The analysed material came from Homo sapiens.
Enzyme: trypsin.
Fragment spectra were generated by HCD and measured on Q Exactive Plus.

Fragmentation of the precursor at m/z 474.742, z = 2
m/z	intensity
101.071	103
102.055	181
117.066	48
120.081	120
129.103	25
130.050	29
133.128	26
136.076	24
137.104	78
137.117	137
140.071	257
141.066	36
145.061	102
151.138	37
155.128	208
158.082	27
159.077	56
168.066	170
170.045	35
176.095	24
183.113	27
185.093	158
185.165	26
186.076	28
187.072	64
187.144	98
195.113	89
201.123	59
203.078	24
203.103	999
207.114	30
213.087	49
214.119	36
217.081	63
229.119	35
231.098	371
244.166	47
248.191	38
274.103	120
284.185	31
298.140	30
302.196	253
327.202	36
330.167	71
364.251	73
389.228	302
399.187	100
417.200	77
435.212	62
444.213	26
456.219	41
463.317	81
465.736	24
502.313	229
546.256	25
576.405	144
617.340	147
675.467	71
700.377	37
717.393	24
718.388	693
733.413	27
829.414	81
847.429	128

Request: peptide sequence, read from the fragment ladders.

Neutral precursor mass: 947.469 Da, from m/z 474.742 at charge 2+.

y series from the C-terminal end, starting value H2O + H+ (19.018):
y1 155.128: +136.110 = K(+8.01)
y2 302.196: +147.068 = F
y3 389.228: +87.032 = S
y4 502.313: +113.085 = L/I
y5 617.340: +115.027 = D
y6 718.388: +101.048 = T
y7 847.429: +129.041 = E
MH+ - last y ion: 101.05 = T

The matched peptide reads TETDLSFK[Label:13C(6)15N(2)] and has a calculated mass of 947.469 Da. The masses do not tell L from I, so that choice is not read from the ladders.

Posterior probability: 0.99
Marked peaks: 102.055 (immonium E) | 120.081 (immonium F) | 137.117 (y1-H2O) | 155.128 (y1) | 183.113 (internal-LS-H2O) | 201.123 (internal-LS) | 203.103 (a2) | 213.087 (b2-H2O) | 217.081 (internal-TD) | 229.119 (internal-DL) | 231.098 (b2) | 284.185 (y2-H2O) | 302.196 (y2) | 330.167 (internal-TDL) | 389.228 (y3) | 417.200 (internal-TDLS) | 465.736 (precursor-H2O²⁺) | 502.313 (y4) | 617.340 (y5) | 700.377 (y6-H2O) | 718.388 (y6) | 829.414 (y7-H2O) | 847.429 (y7)